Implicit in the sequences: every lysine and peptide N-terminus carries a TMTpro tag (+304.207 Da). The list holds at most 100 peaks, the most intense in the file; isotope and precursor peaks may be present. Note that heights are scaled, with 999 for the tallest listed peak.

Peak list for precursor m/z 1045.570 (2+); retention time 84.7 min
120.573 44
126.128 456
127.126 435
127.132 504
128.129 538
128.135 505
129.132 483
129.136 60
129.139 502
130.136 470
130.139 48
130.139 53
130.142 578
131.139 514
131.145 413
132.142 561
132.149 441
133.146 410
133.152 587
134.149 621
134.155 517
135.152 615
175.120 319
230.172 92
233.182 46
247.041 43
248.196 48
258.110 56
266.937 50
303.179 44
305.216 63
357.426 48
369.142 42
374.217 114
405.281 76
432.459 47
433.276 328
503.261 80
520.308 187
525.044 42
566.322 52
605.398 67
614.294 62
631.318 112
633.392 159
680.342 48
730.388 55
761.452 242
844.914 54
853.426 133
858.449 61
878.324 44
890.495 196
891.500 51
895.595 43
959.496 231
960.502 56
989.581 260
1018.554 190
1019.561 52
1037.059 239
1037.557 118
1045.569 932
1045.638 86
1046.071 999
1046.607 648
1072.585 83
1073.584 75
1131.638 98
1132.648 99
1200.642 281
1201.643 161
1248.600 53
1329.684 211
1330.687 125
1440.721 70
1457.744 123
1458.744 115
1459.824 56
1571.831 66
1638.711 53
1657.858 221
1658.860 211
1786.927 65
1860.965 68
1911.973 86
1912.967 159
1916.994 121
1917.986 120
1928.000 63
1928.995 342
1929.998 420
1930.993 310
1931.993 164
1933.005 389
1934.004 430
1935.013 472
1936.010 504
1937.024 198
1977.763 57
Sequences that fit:
1) QSLQEQLTQVQEAQR 0.99
Molecular formula: C81[13C]7H149N25[15N]2O31
From protein: Serine/threonine-protein kinase MRCK gamma (Cdc42bpg, Q80UW5)
Organism: Mus musculus
Observed mass: 2089.125 Da
Residues the ladder does not order: none
Peaks accounted for: 126.128 is tag reporter, 127.126 is tag reporter, 127.132 is tag reporter, 128.129 is tag reporter, 128.135 is tag reporter, 129.132 is tag reporter, 129.136 is tag reporter, 129.139 is tag reporter, 130.136 is tag reporter, 130.139 is tag reporter, 130.139 is tag reporter, 130.142 is tag reporter, 131.139 is tag reporter, 131.145 is tag reporter, 132.142 is tag reporter, 132.149 is tag reporter, 133.146 is tag reporter, 133.152 is tag reporter, 134.149 is tag reporter, 134.155 is tag reporter, 135.152 is tag reporter, 175.120 is y1, 258.110 is QE internal, 303.179 is y2, 305.216 is intact tag, 374.217 is y3, 405.281 is a1, 433.276 is b1, 503.261 is y4, 520.308 is b2, 605.398 is a3, 614.294 is y5-NH3, 631.318 is y5, 633.392 is b3, 730.388 is y6, 761.452 is b4, 858.449 is y7, 890.495 is b5, 891.500 is b5 M+1, 959.496 is y8, 960.502 is y8 M+1, 1018.554 is b6, 1019.561 is b6 M+1, 1037.059 is p-NH3++, 1037.557 is p-NH3++ M+1, 1045.569 is p++, 1046.071 is p++ M+1, 1072.585 is y9, 1073.584 is y9 M+1, 1131.638 is b7, 1132.648 is b7 M+1, 1200.642 is y10, 1201.643 is y10 M+1, 1329.684 is y11, 1330.687 is y11 M+1, 1440.721 is y12-NH3, 1457.744 is y12, 1458.744 is y12 M+1, 1459.824 is b10, 1657.858 is y14, 1658.860 is y14 M+1

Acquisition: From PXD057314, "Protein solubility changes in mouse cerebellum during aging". The biological material was derived from Mus musculus. Enzymatic digestion was performed using trypsin. For these measurements the instrument was Orbitrap Exploris 480 and fragmentation was done by HCD.